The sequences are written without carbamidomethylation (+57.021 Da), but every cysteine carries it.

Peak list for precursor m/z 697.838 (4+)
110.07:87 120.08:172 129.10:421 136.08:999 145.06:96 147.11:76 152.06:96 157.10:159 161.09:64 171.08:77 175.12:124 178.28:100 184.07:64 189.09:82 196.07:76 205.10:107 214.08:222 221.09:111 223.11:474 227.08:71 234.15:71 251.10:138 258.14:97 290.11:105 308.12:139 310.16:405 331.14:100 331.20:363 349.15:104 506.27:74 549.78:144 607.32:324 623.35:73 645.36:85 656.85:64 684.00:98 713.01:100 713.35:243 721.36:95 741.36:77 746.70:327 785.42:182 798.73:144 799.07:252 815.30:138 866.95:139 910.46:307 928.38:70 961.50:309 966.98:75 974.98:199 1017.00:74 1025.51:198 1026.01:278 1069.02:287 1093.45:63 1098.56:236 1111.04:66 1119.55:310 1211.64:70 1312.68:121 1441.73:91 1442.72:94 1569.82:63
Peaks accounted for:
ion	m/z
immonium Y	136.08
int(SY-CO)	223.11
int(GV-CO)	129.10
y17+++	746.70
y5	607.32
y17++	1119.55
y6	961.50
y13++	910.46
y16++	1069.02
y15++ 13C	1026.01
y19+++ 13C	799.07
y16+++ 13C	713.35
y7	1098.56
b3-H2O	214.08
y14++	974.98
y15++	1025.51
y11++	785.42
int(GV)	157.10
y7++	549.78
y19+++	798.73
y12++	866.95
int(SYG)	308.12
int(SY)	251.10
y1	175.12
y9	1312.68
int(YG)	221.09
int(SYG-H2O)	290.11
y16+++	713.01
y15+++	684.00
int(KE)	258.14
b2	145.06
y10++	721.36
y10 13C	1442.72
y10	1441.73
immonium H	110.07
int(TS)	189.09
int(TS-H2O)	171.08
y15-NH3++	1017.00
y4	506.27
y8	1211.64
y17-NH3++	1111.04
int(TS-CO)	161.09
y9++	656.85
y11	1569.82
ID: GSSYGVTSTESYKETLHK[+226.0776]TMVTR (good, 90%)
Monoisotopic mass: 2787.3208 Da; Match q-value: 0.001; Protein match: RNA-binding protein 10 (Rbm10, Q99KG3); Residues: 903-925; Precursor neutral mass: 2787.323 Da; Order not shown by the fragments: G1-S2, S3-Y4, G5-V6, M20-T22

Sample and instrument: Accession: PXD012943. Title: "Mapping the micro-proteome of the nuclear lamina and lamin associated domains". The material is from Mus musculus. Protease for the digest: trypsin. Fragmentation by HCD; spectra measured on LTQ Orbitrap.